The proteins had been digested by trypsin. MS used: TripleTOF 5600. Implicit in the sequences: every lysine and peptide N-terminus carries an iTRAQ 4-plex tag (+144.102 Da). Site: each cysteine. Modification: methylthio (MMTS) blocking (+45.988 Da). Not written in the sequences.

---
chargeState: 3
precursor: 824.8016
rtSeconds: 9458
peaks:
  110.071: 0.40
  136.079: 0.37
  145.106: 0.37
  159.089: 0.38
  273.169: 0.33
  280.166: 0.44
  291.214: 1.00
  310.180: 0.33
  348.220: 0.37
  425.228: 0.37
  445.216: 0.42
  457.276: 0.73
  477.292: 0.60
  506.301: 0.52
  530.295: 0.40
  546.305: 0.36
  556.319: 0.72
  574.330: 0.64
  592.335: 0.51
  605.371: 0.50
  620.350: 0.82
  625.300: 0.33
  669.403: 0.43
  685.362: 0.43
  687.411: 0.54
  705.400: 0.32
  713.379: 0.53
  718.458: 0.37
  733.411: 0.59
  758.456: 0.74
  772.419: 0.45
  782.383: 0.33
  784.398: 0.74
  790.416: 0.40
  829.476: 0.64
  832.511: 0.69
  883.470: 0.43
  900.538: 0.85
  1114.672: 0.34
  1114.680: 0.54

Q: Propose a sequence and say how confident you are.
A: SIQTIAAAITDEPVTVIVSQK [high]

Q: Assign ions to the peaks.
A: y1 291.214 | y3 506.301 | b4-H2O 556.319 | b4 574.330 | y4 605.371 | b5-H2O 669.403 | b5 687.411 | y5 718.458 | b6 758.456 | b7 829.476 | b8 900.538 | b10 1114.672 | y9 1114.680